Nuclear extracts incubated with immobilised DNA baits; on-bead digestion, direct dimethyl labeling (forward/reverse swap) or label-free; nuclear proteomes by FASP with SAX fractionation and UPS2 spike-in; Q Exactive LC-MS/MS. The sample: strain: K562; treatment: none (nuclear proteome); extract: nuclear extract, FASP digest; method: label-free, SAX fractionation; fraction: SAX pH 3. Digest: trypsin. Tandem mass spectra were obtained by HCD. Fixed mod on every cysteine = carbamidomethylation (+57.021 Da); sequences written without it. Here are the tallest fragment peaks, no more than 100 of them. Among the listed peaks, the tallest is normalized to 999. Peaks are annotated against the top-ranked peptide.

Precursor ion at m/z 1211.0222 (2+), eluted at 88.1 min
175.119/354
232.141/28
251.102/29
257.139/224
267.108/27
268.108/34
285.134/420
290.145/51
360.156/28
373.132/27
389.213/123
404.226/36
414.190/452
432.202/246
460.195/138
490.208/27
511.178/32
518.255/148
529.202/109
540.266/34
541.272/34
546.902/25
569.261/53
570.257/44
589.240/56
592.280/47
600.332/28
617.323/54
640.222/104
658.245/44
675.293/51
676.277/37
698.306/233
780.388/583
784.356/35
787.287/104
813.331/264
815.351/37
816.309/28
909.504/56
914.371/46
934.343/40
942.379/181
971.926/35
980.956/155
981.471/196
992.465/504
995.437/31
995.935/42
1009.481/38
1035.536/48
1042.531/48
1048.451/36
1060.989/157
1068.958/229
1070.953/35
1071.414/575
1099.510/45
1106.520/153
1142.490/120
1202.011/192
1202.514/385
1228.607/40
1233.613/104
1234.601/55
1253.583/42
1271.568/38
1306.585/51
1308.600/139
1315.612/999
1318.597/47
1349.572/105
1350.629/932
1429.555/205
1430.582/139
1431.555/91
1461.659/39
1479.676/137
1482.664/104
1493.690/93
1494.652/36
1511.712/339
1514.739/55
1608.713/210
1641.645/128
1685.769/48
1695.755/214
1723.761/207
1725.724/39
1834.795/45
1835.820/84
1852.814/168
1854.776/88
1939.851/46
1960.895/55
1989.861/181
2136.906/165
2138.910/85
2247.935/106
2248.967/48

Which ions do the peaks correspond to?
y1: 175.119
a2: 257.139
internal-HE: 267.108
b2: 285.134
y2: 290.145
y3: 389.213
b3-H2O: 414.190
b3: 432.202
internal-HEDE: 511.178
y4: 518.255
internal-FHED: 529.202
b4: 569.261
y5: 617.323
b5: 698.306
y6: 780.388
b6: 813.331
a7: 914.371
b7: 942.379
y8: 992.465
y16++: 995.437
y16++ 13C: 995.935
y17++: 1068.958
b8: 1071.414
y9: 1106.520
y18++: 1142.490
parent-H2O++: 1202.011
parent-NH3++: 1202.514
y10: 1253.583
y11: 1350.629
y12-H2O: 1461.659
y12: 1479.676
y13: 1608.713
b13: 1641.645
y14: 1723.761
y15-H2O: 1834.795
y16: 1989.861
y17: 2136.906

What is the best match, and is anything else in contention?
HFFHEDEEPFNPDYVEVDR (99%)

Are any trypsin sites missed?
No, none.